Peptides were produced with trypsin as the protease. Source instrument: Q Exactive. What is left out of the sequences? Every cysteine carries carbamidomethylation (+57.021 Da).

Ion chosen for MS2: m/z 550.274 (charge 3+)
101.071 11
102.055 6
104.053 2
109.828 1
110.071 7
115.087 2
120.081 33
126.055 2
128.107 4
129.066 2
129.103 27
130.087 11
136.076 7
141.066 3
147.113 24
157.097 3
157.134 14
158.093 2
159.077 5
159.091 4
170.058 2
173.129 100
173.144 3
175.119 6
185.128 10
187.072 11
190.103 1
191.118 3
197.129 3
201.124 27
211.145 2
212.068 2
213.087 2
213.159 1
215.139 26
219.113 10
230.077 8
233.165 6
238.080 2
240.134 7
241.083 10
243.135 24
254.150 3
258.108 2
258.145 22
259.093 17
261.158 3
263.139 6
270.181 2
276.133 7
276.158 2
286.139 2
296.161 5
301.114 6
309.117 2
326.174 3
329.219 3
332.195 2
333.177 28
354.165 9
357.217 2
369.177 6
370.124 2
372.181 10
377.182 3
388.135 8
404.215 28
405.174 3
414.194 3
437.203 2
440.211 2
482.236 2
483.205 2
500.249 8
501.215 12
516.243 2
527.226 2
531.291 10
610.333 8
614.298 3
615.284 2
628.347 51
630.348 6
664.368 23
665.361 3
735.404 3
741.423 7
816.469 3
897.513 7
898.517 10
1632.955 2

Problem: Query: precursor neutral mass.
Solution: The value is 1647.800 Da, the product of (m/z − 1.00728) and 3.

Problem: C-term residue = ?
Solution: Lysine, K.

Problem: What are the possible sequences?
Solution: IEEELADNAIFAGEK - near certain

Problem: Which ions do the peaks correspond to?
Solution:
- imm F, 120.081
- y3, 333.177
- y4, 404.215
- y1-H2O, 129.103
- a2, 215.139
- b2, 243.135
- y1, 147.113
- y6, 664.368
- y2-H2O, 258.145
- b4, 501.215
- y1-NH3, 130.087
- b3, 372.181
- b3-H2O, 354.165
- internal EEE, 388.135
- internal FAG, 276.133
- imm E, 102.055
- internal ADN, 301.114
- b5, 614.298
- y7, 735.404
- internal AIF, 332.195
- internal AGE, 258.108
- internal EEE-H2O, 370.124
- b4-H2O, 483.205
- y2, 276.158

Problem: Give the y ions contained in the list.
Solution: y1, y2, y3, y4, y6 and y7.

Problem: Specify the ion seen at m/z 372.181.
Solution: The ion at m/z 372.181 is b3, corresponding to the first 3 residues (IEE), charge 1+.